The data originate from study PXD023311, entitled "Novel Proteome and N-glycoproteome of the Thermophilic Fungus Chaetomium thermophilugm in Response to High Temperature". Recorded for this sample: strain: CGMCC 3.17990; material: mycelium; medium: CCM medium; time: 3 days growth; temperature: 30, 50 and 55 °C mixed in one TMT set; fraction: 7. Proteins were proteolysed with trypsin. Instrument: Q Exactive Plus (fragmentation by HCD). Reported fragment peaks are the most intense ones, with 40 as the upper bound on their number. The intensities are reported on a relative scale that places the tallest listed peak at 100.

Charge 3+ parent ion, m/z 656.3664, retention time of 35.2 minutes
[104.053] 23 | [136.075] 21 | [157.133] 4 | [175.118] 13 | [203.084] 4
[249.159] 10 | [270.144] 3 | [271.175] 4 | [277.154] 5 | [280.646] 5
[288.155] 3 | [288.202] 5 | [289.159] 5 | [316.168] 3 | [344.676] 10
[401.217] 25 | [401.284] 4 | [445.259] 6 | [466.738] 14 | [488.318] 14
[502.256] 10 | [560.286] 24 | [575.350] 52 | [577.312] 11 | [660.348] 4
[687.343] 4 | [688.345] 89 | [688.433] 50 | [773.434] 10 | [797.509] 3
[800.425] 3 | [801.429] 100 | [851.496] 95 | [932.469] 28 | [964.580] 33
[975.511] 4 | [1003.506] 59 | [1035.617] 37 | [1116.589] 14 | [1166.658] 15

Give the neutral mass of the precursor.
Mass (neutral) 1966.077 Da, computed as (m/z − 1.00728) × 3.

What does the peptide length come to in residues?
15 residues.

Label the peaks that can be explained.
104.053 imm. M | 136.075 imm. Y | 175.118 y1 | 203.084 int(MA) | 249.159 int(IY-CO) | 270.144 int(LSS-H2O) | 271.175 y2-NH3 | 277.154 int(IY) | 288.155 int(LSS) | 288.202 y2 | 316.168 int(LMA) | 401.284 y3 | 445.259 b2 | 488.318 y4 | 560.286 b3 | 575.350 y5 | 660.348 a4 | 688.345 b4 | 688.433 y6 | 773.434 a5 | 801.429 b5 | 851.496 y7 | 932.469 b6 | 964.580 y8 | 975.511 a7 | 1003.506 b7 | 1035.617 y9 | 1116.589 b8 | 1166.658 y10

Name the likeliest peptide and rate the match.
(tmt)-TNDQLMAIYLSSLIR
Estimated confidence: 99%

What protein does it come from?
26S proteasome regulatory subunit-like protein (CTHT_0005020, G0RY12, Chaetomium thermophilum), residues 277 to 291.

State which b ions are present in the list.
b2, b3, b4, b5, b6, b7 and b8.

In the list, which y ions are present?
y1, y2, y3, y4, y5, y6, y7, y8, y9 and y10.